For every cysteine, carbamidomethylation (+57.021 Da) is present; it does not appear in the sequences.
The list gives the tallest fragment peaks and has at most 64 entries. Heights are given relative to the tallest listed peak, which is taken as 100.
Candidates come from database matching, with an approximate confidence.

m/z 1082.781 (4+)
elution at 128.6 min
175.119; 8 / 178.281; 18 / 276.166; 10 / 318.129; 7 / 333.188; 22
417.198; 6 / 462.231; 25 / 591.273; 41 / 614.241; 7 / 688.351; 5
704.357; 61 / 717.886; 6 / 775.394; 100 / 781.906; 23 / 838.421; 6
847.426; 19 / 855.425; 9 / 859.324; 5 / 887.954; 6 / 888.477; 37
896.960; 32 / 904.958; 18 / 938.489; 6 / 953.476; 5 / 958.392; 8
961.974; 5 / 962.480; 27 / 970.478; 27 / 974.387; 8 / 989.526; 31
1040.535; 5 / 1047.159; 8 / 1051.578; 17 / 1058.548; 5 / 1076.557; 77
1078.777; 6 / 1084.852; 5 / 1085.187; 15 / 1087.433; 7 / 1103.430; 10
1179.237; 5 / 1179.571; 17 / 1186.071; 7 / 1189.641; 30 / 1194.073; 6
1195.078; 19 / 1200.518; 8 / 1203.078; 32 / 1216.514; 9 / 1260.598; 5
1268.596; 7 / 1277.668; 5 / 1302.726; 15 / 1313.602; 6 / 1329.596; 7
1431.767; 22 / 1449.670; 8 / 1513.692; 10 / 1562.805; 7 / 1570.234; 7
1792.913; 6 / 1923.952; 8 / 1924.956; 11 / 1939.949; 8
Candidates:
1) TTDVTGIIHLPEGVEMVM[Oxidation]PGDNTEMNVELISTIAIEEGTR [0.50]
2) TTDVTGIIHLPEGVEMVMPGDNTEM[Oxidation]NVELISTIAIEEGTR [0.40]
3) TTDVTGIIHLPEGVEMVMP[Oxidation]GDNTEMNVELISTIAIEEGTR [0.05]
The doubt is over which residue is modified.
Protein match: Elongation factor Tu (tuf, P33166)
Location: 337-376
Observed mass: 4327.095 Da
Ion assignments (top candidate): 175.119 -> y1; 276.166 -> y2; 333.188 -> y3; 462.231 -> y4; 591.273 -> y5; 704.357 -> y6; 775.394 -> y7; 888.477 -> y8; 989.526 -> y9; 1076.557 -> y10; 1189.641 -> y11; 1302.726 -> y12; 1431.767 -> y13; 1195.078 -> y22^2; 1268.596 -> y23^2; 318.129 -> b3; 417.198 -> b4; 688.351 -> b7; 938.489 -> b9; 1051.578 -> b10; 1277.668 -> b12; 1562.805 -> b15; 781.906 -> b15^2; 847.426 -> b16^2; 1792.913 -> b17; 896.960 -> b17^2; 1939.949 -> b18; 970.478 -> b18^2; 1513.692 -> b28^2; 1570.234 -> b29^2; 1058.548 -> y10-H2O; 1186.071 -> y22-H2O^2; 838.421 -> b16-H2O^2; 887.954 -> b17-H2O^2; 614.241 -> int(PGDNTE)

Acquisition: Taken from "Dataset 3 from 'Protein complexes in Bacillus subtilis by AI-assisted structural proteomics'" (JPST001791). Sampled organism(s): Bacillus subtilis subsp. subtilis str. 168. Experimental condition: strain: 168; material: cells, soluble proteome; treatment: in-cell crosslinking with DSSO; extract: crosslinked peptides enriched by cation exchange and size exclusion chromatography. Digestion: trypsin. The spectra were recorded on Orbitrap Fusion Lumos.